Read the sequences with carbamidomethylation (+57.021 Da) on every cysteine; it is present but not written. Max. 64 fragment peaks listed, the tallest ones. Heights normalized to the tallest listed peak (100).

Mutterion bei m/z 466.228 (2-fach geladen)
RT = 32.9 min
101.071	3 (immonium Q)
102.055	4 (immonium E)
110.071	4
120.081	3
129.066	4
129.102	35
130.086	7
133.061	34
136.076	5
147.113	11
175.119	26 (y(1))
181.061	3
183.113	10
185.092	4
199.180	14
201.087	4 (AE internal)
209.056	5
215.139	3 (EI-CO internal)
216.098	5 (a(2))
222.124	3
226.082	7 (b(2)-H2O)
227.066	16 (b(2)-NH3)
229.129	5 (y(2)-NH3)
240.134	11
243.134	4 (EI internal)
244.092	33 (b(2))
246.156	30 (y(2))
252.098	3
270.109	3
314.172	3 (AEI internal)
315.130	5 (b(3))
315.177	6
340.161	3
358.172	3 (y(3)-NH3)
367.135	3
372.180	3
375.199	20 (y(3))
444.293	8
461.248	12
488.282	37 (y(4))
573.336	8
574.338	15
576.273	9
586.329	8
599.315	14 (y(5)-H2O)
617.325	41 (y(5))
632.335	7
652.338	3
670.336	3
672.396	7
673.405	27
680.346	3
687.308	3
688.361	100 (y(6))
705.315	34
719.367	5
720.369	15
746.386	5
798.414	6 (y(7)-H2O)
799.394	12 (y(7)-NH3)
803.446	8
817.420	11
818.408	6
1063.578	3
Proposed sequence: DQAEIEAR (prob. 0.99)
Modified residues: none
Elemental formula: C37H62N12O16
Backbone bonds with an ion: 6 of 7
Precursor neutral mass: 930.441 Da
Residues the ladder does not order: D1-Q2

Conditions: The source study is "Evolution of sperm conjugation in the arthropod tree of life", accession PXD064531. Recorded for this sample: organism: Cuerna striata; material: spermatostyles (pooled from several males); extract: SDS-PAGE gel slice, in-gel tryptic digest; fraction: gel slice 2. The peptides come from proteins digested with trypsin. These spectra were measured on Orbitrap Fusion Lumos.